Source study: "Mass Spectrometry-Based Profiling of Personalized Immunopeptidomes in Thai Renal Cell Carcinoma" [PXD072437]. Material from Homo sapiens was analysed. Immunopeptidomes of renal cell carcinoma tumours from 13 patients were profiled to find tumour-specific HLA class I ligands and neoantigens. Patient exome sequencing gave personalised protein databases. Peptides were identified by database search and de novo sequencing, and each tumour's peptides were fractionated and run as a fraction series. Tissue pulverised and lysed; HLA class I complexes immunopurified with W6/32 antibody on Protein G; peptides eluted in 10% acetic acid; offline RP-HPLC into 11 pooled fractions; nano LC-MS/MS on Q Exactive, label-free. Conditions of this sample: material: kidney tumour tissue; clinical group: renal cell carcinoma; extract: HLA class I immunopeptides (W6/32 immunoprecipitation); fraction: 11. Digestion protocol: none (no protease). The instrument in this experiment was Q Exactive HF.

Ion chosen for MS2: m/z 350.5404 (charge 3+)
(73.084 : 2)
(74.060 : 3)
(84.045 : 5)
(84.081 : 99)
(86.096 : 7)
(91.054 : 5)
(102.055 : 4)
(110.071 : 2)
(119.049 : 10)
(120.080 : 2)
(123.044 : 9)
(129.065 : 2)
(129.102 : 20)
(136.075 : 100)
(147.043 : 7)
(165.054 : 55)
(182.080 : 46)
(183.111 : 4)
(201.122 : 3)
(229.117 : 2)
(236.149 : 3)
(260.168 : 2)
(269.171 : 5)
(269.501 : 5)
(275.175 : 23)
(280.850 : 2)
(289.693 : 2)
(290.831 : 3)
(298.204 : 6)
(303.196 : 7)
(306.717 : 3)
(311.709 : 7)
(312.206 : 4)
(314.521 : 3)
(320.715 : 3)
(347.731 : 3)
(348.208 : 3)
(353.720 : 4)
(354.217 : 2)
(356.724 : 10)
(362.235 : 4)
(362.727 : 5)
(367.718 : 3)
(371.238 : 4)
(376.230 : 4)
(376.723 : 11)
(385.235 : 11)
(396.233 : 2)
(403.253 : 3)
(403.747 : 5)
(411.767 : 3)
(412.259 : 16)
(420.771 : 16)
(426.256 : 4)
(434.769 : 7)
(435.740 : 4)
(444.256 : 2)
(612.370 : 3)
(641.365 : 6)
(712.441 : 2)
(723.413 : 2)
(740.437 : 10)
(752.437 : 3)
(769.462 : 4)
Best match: KQRKVEVY - 0.90
Modified residues: none
Formula: C47H80N14O13
Error: -3.4 ppm
Intensity explained: 50%
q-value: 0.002
Source protein: E3 ubiquitin-protein ligase BRE1B (RNF40, O75150)
Protein's organism: Homo sapiens
Precursor neutral mass: 1048.599 Da
Order not shown by the fragments: K1-V5
Fragment annotation:
| m/z | ion |
|---|---|
| 182.08 | y1 |
| 320.72 | b5²⁺ |
| 769.46 | b6 |
| 385.24 | b6²⁺ |
| 434.77 | b7²⁺ |
| 120.08 | b2-H2O²⁺ |
| 396.23 | b3-NH3 |
| 311.71 | b5-H2O²⁺ |
| 752.44 | b6-NH3 |
| 376.23 | b6-H2O²⁺ |
| 376.72 | b6-NH3²⁺ |
| 426.26 | b7-NH3²⁺ |
| 84.05 | immonium E-H2O |
| 84.08 | immonium K-NH3 |
| 102.06 | immonium E |
| 136.08 | immonium Y |